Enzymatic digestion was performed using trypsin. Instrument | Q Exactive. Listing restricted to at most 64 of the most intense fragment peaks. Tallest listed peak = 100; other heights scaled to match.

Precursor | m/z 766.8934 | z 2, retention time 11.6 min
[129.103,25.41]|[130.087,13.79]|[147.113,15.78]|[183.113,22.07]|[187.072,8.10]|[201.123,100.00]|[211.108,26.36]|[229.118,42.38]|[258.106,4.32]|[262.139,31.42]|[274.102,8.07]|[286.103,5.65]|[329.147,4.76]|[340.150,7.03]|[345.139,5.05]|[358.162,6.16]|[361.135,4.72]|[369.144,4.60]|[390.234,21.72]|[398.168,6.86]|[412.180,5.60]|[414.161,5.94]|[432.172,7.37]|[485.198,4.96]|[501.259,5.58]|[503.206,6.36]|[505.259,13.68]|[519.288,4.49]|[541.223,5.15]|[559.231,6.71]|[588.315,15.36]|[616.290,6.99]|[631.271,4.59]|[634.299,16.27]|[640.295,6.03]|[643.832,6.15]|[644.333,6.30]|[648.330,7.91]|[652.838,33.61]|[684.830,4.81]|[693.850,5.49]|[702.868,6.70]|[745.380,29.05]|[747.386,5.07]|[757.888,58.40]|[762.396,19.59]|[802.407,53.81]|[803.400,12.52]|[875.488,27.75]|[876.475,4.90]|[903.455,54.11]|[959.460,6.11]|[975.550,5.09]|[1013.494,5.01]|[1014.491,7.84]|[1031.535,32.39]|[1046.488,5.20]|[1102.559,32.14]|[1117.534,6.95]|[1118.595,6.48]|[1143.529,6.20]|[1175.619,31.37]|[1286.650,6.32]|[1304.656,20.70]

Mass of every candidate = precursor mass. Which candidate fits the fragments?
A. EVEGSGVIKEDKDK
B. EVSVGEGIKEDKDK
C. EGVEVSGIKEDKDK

(A)
Matched b and y ions: 16 for A, 11 for B and 10 for C.

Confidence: 0.99
Interpreted peaks: 201.123 [a2], 757.888 [precursor-H2O 2+], 229.118 [b2], 652.838 [y12 2+], 262.139 [y2], 1175.619 [y11], 745.380 [y6-NH3], 875.488 [y7], 211.108 [b2-H2O], 129.103 [y1-H2O], 390.234 [y3], 1304.656 [y12], 762.396 [y6], 634.299 [y5], 147.113 [y1], 588.315 [y11 2+], 130.087 [y1-NH3], 505.259 [y4], 187.072 [int EG], 274.102 [int EGS], 340.150 [b3-H2O], 616.290 [y5-H2O], 559.231 [b6], 1118.595 [y10], 1286.650 [y12-H2O], 644.333 [y12-NH3 2+], 358.162 [b3], 643.832 [y12-H2O 2+], 640.295 [b7-H2O], 693.850 [b13 2+], 541.223 [b6-H2O], 684.830 [b13-H2O 2+]
Probable second peptide in the scan: SSEGAAQTGPQGTVSR/2 at m/z 766.87, with 361.135 [b4], 432.172 [b5], 503.206 [b6], 519.288 [y5], 631.271 [b7]